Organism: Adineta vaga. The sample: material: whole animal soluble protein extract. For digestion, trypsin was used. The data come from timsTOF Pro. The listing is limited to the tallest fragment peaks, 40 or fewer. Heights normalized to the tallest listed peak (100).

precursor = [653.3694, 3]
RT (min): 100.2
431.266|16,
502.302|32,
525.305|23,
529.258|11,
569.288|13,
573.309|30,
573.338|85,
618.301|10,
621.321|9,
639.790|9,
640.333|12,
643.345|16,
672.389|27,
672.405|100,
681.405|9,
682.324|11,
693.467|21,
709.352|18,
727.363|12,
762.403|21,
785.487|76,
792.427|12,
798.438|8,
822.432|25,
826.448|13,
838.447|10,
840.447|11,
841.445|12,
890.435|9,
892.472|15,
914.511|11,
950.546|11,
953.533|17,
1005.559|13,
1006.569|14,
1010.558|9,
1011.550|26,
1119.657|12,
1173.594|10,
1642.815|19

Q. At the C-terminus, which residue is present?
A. Lysine, written K.

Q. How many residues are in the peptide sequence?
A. A total of 20 residues.

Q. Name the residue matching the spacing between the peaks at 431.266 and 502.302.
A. The gap equals 71.036 and corresponds to alanine (A), which has a residue mass of 71.037.

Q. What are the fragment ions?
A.
m/z 431.266: y4
m/z 502.302: y5
m/z 525.305: b6
m/z 573.338: y6
m/z 640.333: b7
m/z 672.405: y7
m/z 709.352: b8-H2O
m/z 727.363: b8
m/z 785.487: y8
m/z 822.432: b9-H2O
m/z 840.447: b9
m/z 953.533: b10
m/z 1005.559: y10
m/z 1006.569: y10 M+1
m/z 1010.558: b11

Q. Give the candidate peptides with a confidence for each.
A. GPVTAVDSILGYLVAAVGQK, probability 0.99

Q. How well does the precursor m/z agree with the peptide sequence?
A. Error in ppm: -1.0 (calculated m/z 653.3701).

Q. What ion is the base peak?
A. m/z 672.405 is assigned as y7, that is, the last 7 residues (VAAVGQK), charge 1+.